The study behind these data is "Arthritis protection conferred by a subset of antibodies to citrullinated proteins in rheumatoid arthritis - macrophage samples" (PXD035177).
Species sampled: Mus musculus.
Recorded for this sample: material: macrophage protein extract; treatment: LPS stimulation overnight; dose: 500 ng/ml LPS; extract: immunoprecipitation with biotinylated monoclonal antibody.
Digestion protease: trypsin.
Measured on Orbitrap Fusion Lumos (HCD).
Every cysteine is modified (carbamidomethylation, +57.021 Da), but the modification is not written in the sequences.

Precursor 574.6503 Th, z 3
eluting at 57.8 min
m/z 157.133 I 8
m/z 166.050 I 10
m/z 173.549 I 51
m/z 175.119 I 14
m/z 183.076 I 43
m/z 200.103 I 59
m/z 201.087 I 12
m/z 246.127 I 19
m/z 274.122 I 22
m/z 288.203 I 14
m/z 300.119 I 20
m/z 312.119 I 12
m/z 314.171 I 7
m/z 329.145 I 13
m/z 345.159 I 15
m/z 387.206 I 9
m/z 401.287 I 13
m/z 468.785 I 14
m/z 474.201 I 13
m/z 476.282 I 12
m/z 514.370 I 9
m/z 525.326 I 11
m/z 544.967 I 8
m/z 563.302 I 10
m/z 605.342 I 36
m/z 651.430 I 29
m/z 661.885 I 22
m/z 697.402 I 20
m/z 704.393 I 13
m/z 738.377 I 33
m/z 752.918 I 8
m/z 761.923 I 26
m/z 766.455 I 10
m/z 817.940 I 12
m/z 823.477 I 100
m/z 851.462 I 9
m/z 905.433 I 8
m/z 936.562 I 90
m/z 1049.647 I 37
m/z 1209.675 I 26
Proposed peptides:
- AQEALCIIGDHLLLR - 99%
Modified residues: only the fixed ones
Molecular formula: C75H128N22O22S
Monoisotopic mass: 1720.9294 Da
Share of listed intensity explained: 78%
Matched peaks: 175.119 y1, 183.076 b2-NH3, 200.103 b2, 201.087 internal-EA, 246.127 internal-LC-CO, 274.122 internal-LC, 288.203 y2, 312.119 b3-NH3, 314.171 internal-EAL, 329.145 b3, 345.159 internal-ALC, 387.206 internal-LCI, 401.287 y3, 468.785 y8++, 474.201 internal-EALC, 514.370 y4, 525.326 y9++, 605.342 y10++, 651.430 y5, 661.885 y11++, 697.402 y12++, 752.918 y13-H2O++, 761.923 y13++, 766.455 y6, 823.477 y7, 936.562 y8, 1049.647 y9, 1209.675 y10